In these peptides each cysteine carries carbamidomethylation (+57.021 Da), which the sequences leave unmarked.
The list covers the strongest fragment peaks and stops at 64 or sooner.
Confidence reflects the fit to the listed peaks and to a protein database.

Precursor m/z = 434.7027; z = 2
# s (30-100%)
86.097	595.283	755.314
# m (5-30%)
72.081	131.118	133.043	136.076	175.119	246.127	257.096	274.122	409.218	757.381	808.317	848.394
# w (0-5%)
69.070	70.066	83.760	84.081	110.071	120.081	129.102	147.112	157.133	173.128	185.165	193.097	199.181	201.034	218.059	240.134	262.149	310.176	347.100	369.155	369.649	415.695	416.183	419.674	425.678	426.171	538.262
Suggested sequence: ICGEFSR
ID confidence: 99%
PTMs: only the fixed ones
Chemical formula: C36H57N11O12S
Theoretical neutral mass: 867.3909 Da
Mass error: -0.0 ppm
Share of listed intensity explained: 69%
Bond coverage: 6 of 6
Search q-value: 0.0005
Order not shown by the fragments: none
Annotation: imm. L/I = 86.097, imm. F = 120.081, imm. C(cam) = 133.043, y1 = 175.119, int CG = 218.059, a2 = 246.127, y2 = 262.149, b2 = 274.122, int CGE = 347.100, y6-18^2+ = 369.155, y6-17^2+ = 369.649, y3 = 409.218, y4 = 538.262, y5 = 595.283, y6 = 755.314

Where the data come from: The sample was taken from Arabidopsis thaliana. The proteins had been digested by trypsin. The measurements were made on Q Exactive HF. Multiply charged fragments may be listed at their singly charged m/z, since the data were charge-deconvoluted.